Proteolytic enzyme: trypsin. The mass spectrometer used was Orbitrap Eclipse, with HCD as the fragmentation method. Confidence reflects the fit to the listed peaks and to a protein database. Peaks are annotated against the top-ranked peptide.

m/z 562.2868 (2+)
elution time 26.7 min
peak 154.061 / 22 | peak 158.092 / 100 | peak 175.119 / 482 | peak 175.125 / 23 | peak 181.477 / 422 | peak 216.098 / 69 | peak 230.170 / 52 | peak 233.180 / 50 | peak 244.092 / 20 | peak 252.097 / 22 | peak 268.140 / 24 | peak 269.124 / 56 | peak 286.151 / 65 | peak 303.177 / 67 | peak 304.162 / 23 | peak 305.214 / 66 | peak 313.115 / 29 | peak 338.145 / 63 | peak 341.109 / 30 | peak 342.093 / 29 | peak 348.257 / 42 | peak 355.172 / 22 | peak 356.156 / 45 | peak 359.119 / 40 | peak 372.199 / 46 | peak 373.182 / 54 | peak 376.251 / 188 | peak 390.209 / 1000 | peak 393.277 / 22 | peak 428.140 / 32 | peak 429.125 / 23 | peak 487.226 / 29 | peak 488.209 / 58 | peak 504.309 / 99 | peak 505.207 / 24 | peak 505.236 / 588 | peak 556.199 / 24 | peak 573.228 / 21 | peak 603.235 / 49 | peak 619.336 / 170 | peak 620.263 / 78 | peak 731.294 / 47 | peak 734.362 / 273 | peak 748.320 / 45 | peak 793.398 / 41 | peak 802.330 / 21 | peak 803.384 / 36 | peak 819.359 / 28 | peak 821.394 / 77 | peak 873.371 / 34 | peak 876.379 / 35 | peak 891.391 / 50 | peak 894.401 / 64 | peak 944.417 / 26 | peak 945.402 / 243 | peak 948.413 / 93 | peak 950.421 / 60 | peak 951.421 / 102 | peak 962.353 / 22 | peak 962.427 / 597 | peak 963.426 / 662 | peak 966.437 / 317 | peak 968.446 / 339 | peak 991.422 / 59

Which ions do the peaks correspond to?
175.119,y1
303.177,y2
390.209,y3
505.236,y4
620.263,y5
748.320,y6
376.251,b1
504.309,b2
619.336,b3
734.362,b4
821.394,b5
158.092,y1-NH3
286.151,y2-NH3
372.199,y3-H2O
373.182,y3-NH3
487.226,y4-H2O
488.209,y4-NH3
603.235,y5-NH3
731.294,y6-NH3
803.384,b5-H2O
348.257,a1
793.398,a5
216.098,SQ internal
244.092,QD internal
359.119,QDD internal
305.214,intact tag

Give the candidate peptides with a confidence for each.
{"(+304.21)-AQDDSQR": "99%"}

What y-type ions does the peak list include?
y1, y2, y3, y4, y5 and y6.

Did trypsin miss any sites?
Count: 0.